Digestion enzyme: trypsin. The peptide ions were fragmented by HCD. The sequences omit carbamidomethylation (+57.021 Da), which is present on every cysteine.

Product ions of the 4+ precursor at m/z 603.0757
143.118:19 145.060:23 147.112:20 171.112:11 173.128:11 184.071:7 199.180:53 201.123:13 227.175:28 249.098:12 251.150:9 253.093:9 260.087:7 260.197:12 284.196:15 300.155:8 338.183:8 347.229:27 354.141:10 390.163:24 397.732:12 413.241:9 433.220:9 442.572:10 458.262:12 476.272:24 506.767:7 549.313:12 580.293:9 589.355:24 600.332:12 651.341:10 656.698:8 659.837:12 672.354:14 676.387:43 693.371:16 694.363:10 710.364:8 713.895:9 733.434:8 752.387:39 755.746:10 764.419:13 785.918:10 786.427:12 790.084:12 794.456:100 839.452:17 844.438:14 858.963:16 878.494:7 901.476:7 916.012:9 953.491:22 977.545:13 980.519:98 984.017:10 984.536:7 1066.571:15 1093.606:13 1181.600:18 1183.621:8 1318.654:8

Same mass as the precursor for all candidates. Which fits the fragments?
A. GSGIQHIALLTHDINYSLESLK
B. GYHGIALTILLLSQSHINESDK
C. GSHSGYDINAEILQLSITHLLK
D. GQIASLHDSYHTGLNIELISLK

It's A: GSGIQHIALLTHDINYSLESLK. The number of matched b and y ions is 20 for A, 2 for B, 4 for C and 4 for D.

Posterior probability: 99%
Peak identities: 145.060 -> b2, 147.112 -> y1, 184.071 -> b3-H2O, 260.197 -> y2, 338.183 -> b7-H2O++, 347.229 -> y3, 354.141 -> internal THD, 458.262 -> y4-H2O, 476.272 -> y4, 580.293 -> b6, 589.355 -> y5, 659.837 -> y11++, 672.354 -> b13++, 676.387 -> y6, 693.371 -> b7, 710.364 -> y12++, 755.746 -> y20+++, 785.918 -> b15++, 839.452 -> y7, 858.963 -> y15++, 953.491 -> y8, 1066.571 -> y9, 1181.600 -> y10, 1318.654 -> y11
Likely co-fragmented peptide: ILGEPIVFYR, 2+, precursor 603.85. Ions: 227.175 -> b2, 284.196 -> b3, 413.241 -> b4, 794.456 -> y6, 980.519 -> y8, 1093.606 -> y9